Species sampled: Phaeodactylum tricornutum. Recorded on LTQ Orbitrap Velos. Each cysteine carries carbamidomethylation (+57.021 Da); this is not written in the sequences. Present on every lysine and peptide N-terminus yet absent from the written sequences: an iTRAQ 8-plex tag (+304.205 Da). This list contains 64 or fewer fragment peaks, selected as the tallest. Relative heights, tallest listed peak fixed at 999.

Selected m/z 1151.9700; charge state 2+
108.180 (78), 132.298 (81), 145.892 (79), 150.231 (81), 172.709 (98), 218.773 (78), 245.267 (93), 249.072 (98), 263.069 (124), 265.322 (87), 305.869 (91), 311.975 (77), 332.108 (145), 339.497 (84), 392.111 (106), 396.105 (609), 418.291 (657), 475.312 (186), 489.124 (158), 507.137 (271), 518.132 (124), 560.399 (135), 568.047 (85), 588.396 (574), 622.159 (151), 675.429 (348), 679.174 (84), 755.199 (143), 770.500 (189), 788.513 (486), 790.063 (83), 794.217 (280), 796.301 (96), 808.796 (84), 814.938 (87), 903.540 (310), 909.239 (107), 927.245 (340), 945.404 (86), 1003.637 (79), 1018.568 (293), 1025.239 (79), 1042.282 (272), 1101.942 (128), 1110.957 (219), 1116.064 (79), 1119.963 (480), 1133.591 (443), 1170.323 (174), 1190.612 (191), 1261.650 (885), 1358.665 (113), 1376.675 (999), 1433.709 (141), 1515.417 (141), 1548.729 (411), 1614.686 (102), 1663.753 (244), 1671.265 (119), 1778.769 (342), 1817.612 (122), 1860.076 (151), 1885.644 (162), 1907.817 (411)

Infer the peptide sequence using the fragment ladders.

Precursor at m/z 1151.9700 and 2+, hence neutral mass 2301.925 Da.

Beginning at water plus a proton (19.018), read the y ions from the C-terminus:
y2 249.072: +230.054 = a mass that would fit D + D
y3 396.105: +147.033 = M(+15.99)
y? 755.199: +359.094 = unidentified residues
y? 927.245: +172.046 = a gap that could be D + G
y? 1042.282: +115.037 = D
y? 1170.323: +128.041 = a gap that could be Q, or A + G
y? 1515.417: +345.094 = unidentified residues
y? 1885.644: +370.227 = unidentified residues
MH+ - last y ion: 417.29 = L/I with the terminal +304.21

b ladder (N-terminus first), start = proton (1.007):
b1 418.291: +417.284 = L/I with the terminal +304.21
b2 475.312: +57.021 = G
b3 588.396: +113.084 = L/I
b4 675.429: +87.033 = S
b5 788.513: +113.084 = L/I
b6 903.540: +115.027 = D
b7 1018.568: +115.028 = D
b8 1133.591: +115.023 = D
b9 1190.612: +57.021 = G
b10 1261.650: +71.038 = A
b11 1376.675: +115.025 = D
b12 1433.709: +57.034 = G
b13 1548.729: +115.020 = D
b14 1663.753: +115.024 = D
b15 1778.769: +115.016 = D
b16 1907.817: +129.048 = E
Subtracting water and the last b ion from MH+: 377.11 = unidentified residues

So far the sequence reads LGLSLDDDGADGDDDEM[Oxidation][230.054 Da], with masses in place of the unread parts. Leu and Ile weigh the same, so both are written L.

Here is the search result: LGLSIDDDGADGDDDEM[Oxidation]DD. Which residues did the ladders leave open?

230.054 Da is DD, whose residues add up to 230.054.
Peptide mass: 2301.922 Da (calculated).

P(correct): 99%
Fragment ions: y2 (249.072) | int M[Oxidation]D (263.069) | y3-CH4SO (332.108) | int DEM[Oxidation] (392.111) | y3 (396.105) | b1 (418.291) | b2 (475.312) | y4-H2O (507.137) | a3 (560.399) | b3 (588.396) | y5-H2O (622.159) | b4 (675.429) | y6 (755.199) | b5-H2O (770.500) | b5 (788.513) | b6 (903.540) | y8-H2O (909.239) | y8 (927.245) | b7 (1018.568) | y9 (1042.282) | p-CH4SO++ (1119.963) | b8 (1133.591) | y11 (1170.323) | b9 (1190.612) | b10 (1261.650) | b11-H2O (1358.665) | b11 (1376.675) | b12 (1433.709) | y14 (1515.417) | b13 (1548.729) | b14 (1663.753) | b15 (1778.769) | y18 (1885.644) | b16 (1907.817)